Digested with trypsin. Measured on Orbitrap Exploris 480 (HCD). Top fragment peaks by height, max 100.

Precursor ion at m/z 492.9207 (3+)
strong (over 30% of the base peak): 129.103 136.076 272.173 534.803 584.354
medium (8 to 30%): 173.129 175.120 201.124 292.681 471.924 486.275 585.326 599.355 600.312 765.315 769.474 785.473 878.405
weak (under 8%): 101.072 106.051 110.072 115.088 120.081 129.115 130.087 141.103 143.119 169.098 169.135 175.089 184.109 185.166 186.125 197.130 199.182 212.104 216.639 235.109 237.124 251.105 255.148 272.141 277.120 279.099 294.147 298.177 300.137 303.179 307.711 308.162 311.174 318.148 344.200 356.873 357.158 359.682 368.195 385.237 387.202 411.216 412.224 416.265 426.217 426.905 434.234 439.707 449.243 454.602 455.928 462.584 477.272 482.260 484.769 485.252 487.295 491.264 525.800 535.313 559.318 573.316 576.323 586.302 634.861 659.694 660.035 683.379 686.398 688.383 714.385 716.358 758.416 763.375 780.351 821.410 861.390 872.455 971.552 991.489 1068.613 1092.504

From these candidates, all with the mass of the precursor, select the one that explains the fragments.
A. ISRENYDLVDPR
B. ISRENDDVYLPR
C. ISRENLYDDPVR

Option: A; peptide: ISRENYDLVDPR.

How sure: 99%
Identified fragments:
mz,ion
175.120,y1
272.173,y2
387.202,y3
599.355,y5
714.385,y6
426.217,y10 3+
201.124,b2
486.275,b4
600.312,b5
763.375,b6
878.405,b7
439.707,b7 2+
991.489,b8
255.148,y2-NH3
173.129,a2
129.115,Imm-R
136.076,Imm-Y